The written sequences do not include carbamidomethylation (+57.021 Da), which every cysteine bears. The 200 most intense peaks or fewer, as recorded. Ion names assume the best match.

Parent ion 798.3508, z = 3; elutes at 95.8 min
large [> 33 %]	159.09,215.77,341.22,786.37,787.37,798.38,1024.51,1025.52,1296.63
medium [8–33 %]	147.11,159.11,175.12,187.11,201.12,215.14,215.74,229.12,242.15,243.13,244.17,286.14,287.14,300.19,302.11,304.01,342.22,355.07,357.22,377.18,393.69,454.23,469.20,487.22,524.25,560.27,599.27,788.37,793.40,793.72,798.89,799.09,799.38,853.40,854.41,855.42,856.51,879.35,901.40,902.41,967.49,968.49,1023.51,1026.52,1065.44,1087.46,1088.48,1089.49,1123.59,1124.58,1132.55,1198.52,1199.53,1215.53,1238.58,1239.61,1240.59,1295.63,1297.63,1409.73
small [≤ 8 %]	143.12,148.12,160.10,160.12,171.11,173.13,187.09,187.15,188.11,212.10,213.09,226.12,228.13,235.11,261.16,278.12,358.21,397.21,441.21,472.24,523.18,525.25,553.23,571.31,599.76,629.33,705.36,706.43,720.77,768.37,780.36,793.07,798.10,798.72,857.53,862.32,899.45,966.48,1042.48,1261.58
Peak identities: 147.11 y1 | 159.09 immonium W | 160.10 immonium W isotope | 393.69 y6++ | 397.21 y3 | 469.20 b5-H2O | 487.22 b5 | 560.27 y4 | 599.27 y9-H2O++ | 599.76 y9-NH3++ | 786.37 y6 | 787.37 y6 isotope | 788.37 y6 2nd isotope | 862.32 b8-NH3 | 879.35 b8 | 901.40 y7 | 1065.44 b9 | 1087.46 y8 | 1198.52 y9-NH3 | 1199.53 y9-NH3 isotope | 1215.53 y9
Top hit: EGSNVNYDWIQWDPEYSYK, confident
Formula: C110H145N25O36; Calculated mass: 2392.0284 Da; Intensity explained: 23%; Bond coverage: 10 of 18; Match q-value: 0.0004; Measured neutral mass: 2392.031 Da
Probable second peptide in the scan: SVLGDVGITEVFSDR (2+), giving 175.12 y1 | 187.11 b2 | 300.19 b3 | 357.22 b4 | 377.18 y3 | 472.24 b5 | 571.31 b6 | 853.40 y7 | 1023.51 y9

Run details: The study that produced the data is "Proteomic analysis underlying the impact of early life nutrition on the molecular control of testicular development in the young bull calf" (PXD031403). Organism of origin: Bos taurus. Sample details: material: testes parenchyma. Protease: trypsin. The spectra come from Q Exactive, and fragmentation was by HCD.